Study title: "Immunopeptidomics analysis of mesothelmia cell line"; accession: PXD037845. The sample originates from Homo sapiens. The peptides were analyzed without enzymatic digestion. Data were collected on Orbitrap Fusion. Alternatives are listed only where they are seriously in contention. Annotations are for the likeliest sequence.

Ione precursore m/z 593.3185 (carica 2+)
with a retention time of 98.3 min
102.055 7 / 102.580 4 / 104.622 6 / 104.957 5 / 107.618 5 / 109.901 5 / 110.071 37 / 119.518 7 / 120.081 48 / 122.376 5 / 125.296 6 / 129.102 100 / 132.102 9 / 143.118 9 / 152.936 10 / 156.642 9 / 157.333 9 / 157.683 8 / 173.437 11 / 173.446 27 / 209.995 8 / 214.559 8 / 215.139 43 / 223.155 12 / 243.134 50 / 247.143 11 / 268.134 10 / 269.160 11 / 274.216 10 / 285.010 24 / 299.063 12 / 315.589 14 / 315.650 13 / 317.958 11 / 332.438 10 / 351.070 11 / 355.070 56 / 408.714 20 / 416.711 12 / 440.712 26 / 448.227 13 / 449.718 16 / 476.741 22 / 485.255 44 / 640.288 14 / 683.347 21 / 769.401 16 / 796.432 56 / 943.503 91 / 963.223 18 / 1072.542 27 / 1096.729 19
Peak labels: 132.102: y1, 269.160: y2, 683.347: y5, 796.432: y6, 943.503: y7, 1072.542: y8, 243.134: b2, 215.139: a2, 102.055: E immonium, 110.071: H immonium, 120.081: F immonium
Candidate sequences:
1. LEFLEREHI, probability 99%
Mods: none
Elemental formula: C54H84N14O16
Precursor error: +2.9 ppm
Intensity explained: 38%
Bonds covered: 6 of 8
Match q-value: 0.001
Protein match: Filamin-C (FLNC, Q14315)
Location: 104-112
Measured neutral mass: 1184.622 Da
Order taken from the database: E5-E7